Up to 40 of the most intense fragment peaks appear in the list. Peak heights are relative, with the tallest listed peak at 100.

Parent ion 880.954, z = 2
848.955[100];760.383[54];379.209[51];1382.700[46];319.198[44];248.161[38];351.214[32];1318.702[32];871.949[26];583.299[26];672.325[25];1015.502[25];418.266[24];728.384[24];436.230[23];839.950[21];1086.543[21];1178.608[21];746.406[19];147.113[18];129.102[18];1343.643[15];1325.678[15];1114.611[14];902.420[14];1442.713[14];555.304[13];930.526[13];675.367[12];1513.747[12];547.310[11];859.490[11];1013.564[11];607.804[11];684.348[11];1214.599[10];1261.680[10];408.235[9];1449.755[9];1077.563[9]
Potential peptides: {"AGLHGFTM[Oxidation]ALAQEVATK": "99%"}
Mods: oxidation on M8
Chemical formula: C77H125N21O24S
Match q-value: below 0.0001
Source protein: Acetoacetyl-CoA reductase (phaB, P14697)
Observed mass: 1759.893 Da
Order not fixed by the main ion series: A1-L3
Assigned peaks: 129.102 -> y1-H2O; 147.113 -> y1; 248.161 -> y2; 319.198 -> y3; 351.214 -> a4; 379.209 -> b4; 408.235 -> a5; 418.266 -> y4; 436.230 -> b5; 547.310 -> y5; 555.304 -> a6; 583.299 -> b6; 607.804 -> b12(2+); 672.325 -> b13(2+); 675.367 -> y6; 684.348 -> b7; 728.384 -> y14-CH4SO(2+); 746.406 -> y7; 760.383 -> y14(2+); 848.955 -> prec-CH4SO(2+); 859.490 -> y8; 871.949 -> prec-H2O(2+); 902.420 -> b9; 930.526 -> y9; 1013.564 -> y10-CH4SO; 1015.502 -> b10; 1077.563 -> y10; 1086.543 -> b11; 1114.611 -> y11-CH4SO; 1178.608 -> y11; 1214.599 -> b12; 1261.680 -> y12-CH4SO; 1318.702 -> y13-CH4SO; 1325.678 -> y12; 1343.643 -> b13; 1382.700 -> y13; 1442.713 -> b14; 1449.755 -> b15-CH4SO; 1513.747 -> b15

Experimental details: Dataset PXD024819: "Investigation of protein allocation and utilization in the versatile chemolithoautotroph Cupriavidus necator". Sample species: Cupriavidus necator H16. Sample conditions: strain: H16 (DSM 428); genome: GCA_000009285.2; material: whole cells; setting: chemostat steady state; medium: minimal medium, ammonium limitation (fructose carbon source); dilution rate: 0.25 per hour. The proteins had been digested by trypsin. Setup: Q Exactive HF, HCD.